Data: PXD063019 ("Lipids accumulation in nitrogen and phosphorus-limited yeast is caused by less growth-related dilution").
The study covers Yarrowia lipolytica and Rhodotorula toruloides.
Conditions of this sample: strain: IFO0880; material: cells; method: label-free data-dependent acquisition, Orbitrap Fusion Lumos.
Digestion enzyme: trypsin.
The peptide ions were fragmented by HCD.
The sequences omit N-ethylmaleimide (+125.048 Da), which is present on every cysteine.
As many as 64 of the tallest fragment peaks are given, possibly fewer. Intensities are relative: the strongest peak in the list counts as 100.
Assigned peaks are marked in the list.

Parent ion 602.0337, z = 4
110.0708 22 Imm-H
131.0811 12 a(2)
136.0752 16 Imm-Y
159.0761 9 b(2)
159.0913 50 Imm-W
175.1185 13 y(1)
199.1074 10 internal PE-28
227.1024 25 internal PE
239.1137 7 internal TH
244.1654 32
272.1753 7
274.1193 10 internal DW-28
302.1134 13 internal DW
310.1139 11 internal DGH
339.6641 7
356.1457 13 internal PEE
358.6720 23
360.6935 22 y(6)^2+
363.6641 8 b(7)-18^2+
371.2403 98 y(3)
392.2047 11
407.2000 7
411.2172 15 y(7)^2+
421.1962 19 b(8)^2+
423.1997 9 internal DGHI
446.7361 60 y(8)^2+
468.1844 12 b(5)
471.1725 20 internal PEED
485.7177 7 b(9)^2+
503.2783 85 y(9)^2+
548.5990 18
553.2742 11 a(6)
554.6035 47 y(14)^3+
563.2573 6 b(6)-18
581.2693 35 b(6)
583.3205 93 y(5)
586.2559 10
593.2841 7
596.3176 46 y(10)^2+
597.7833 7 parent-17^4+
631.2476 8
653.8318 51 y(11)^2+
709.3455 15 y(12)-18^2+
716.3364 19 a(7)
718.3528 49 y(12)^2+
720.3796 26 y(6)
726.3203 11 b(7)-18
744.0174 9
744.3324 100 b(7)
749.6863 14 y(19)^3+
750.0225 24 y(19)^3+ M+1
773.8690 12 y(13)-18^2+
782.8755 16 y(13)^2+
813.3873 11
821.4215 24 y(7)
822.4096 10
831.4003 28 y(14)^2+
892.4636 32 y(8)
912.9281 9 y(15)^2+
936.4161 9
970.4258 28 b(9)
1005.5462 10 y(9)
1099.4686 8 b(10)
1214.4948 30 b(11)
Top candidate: GTDGHIYPEEDWLATHPDPVR
Estimated probability: 0.99
Also possible: none close
Precursor mass error: -1.1 ppm | Explained intensity: 89% | Bonds covered: 15 of 20 | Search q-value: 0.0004 | Protein: Pre-mRNA splicing factor (FGENESH: predicted gene_1.308, A0A0K3C713) | Taxon: Rhodotorula toruloides